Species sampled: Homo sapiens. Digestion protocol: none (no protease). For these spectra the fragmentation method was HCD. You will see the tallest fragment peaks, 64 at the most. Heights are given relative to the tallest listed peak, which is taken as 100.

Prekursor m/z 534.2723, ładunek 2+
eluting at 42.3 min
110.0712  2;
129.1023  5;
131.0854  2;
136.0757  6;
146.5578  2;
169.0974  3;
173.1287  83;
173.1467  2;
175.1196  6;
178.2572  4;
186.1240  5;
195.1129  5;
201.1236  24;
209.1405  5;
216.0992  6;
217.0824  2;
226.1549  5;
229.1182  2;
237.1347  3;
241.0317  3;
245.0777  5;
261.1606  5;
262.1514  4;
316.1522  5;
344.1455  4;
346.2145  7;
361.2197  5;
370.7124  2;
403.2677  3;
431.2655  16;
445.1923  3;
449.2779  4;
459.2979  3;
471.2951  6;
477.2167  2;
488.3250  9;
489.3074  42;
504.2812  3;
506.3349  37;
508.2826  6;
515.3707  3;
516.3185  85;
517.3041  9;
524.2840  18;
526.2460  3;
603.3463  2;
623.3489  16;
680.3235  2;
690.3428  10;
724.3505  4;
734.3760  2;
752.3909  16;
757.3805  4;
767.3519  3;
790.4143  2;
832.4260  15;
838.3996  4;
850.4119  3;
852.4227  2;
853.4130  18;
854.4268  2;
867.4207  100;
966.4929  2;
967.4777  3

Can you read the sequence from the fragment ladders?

The neutral mass calculated from the precursor m/z 534.2723 and charge 2+ is 1066.530 Da.

Stepping through the y ions from the C-terminus, beginning from water plus a proton (19.018):
y1 175.1196: +156.1018 = R
y2 262.1514: +87.0318 = S
y3 361.2197: +99.0683 = V
y4 524.2840: +163.0643 = Y
y5 623.3489: +99.0649 = V
y6 752.3909: +129.0420 = E
y7 867.4207: +115.0298 = D
y8 966.4929: +99.0722 = V
MH+ - last y ion: 101.04 = T

b series, read from the N-terminus, beginning at a proton (1.007):
b2 201.1236: +200.1163 = tentatively L/I + S, or T + V, order unknown
b3 316.1522: +115.0286 = D
b4 445.1923: +129.0401 = E

For the matched peptide, TVDEVYVSR, the calculated mass is 1066.529 Da.

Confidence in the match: confident
Fragment annotation: 136.0757 imm. Y | 173.1287 a2 | 175.1196 y1 | 201.1236 b2 | 217.0824 internal DE-CO | 229.1182 internal EV | 245.0777 internal DE | 262.1514 y2 | 316.1522 b3 | 344.1455 internal VDE | 361.2197 y3 | 445.1923 b4 | 524.2840 y4 | 526.2460 b5-H2O | 623.3489 y5 | 734.3760 y6-H2O | 752.3909 y6 | 867.4207 y7 | 966.4929 y8